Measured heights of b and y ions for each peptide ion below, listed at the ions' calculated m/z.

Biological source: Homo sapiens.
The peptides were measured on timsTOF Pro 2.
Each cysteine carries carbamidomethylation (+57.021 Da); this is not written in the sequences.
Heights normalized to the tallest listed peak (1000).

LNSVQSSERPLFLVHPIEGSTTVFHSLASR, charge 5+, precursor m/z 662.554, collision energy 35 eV
```text
315.17:552 [b3]
335.69:1000 [y6++]
446.27:760 [y4]
458.75:585 [y8++]
533.30:805 [y5]
631.83:831 [y12++]
670.36:455 [y6]
696.35:812 [y13++]
752.89:792 [y14++]
801.42:779 [y15++]
817.43:792 [y7]
916.50:351 [y8]
919.48:617 [y17++]
1001.50:734 [b9]
1017.55:461 [y9]
1049.56:513 [y19++]
1118.60:604 [y10]
1205.63:526 [y11]
1262.65:351 [y12]
1391.69:318 [y13]
1504.78:377 [y14]
```

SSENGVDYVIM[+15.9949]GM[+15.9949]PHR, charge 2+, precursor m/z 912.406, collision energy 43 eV
```text
409.23:1000 [y3]
760.32:522 [y6]
873.41:427 [y7]
951.41:719 [b9]
972.48:444 [y8]
1064.49:152 [b10]
1211.52:376 [b11]
1268.55:225 [b12]
```

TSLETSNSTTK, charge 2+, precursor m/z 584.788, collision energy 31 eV
```text
637.32:510 [y6]
738.36:1000 [y7]
867.41:800 [y8]
980.49:772 [y9]
1067.52:593 [y10]
```